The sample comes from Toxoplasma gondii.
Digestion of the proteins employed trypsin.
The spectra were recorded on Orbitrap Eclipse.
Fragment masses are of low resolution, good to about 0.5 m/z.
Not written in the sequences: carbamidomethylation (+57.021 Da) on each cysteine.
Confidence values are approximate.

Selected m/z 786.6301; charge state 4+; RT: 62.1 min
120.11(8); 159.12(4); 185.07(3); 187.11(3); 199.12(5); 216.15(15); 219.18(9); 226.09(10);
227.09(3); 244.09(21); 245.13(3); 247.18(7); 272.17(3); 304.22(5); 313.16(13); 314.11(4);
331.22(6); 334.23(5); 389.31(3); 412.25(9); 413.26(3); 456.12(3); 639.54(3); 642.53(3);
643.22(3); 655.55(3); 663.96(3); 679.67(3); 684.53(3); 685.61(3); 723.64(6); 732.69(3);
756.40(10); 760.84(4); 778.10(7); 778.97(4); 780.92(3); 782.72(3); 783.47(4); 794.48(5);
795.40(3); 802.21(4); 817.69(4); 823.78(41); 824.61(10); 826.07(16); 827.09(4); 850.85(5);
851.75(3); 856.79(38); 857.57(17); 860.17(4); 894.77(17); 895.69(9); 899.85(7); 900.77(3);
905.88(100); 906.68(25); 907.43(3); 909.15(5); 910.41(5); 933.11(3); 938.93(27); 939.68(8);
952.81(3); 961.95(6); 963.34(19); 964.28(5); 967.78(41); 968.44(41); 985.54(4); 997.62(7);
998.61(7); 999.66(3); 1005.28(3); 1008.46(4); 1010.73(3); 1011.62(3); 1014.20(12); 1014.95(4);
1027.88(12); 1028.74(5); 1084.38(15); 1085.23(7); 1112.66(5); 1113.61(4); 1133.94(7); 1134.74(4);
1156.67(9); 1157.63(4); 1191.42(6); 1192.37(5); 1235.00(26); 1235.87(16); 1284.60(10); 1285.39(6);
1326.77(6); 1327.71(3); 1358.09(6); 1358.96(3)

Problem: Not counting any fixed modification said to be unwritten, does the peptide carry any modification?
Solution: The answer is no.

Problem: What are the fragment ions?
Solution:
272.17 y(2)
910.41 y(7)
997.62 y(8)
1112.66 y(9)
826.07 y(14)^2+
894.77 y(15)^2+
963.34 y(16)^2+
1027.88 y(17)^2+
1084.38 y(18)^2+
756.40 y(19)^3+
1235.00 y(21)^2+
823.78 y(21)^3+
1284.60 y(22)^2+
856.79 y(22)^3+
905.88 y(23)^3+
967.78 y(25)^3+
244.09 b(2)
331.22 b(3)
226.09 b(2)-H2O
313.16 b(3)-H2O
412.25 b(4)-H2O
216.15 a(2)
120.11 immonium F
1113.61 y(9) isotope

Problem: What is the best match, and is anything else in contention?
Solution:
  NESVFVSDVLEHHGRPIDDSPEFQHPR	near certain

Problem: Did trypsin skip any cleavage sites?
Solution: No missed cleavages.

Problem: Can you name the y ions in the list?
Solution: y2, y7, y8, y9, y14, y15, y16, y17, y18, y19, y21, y22, y23 and y25.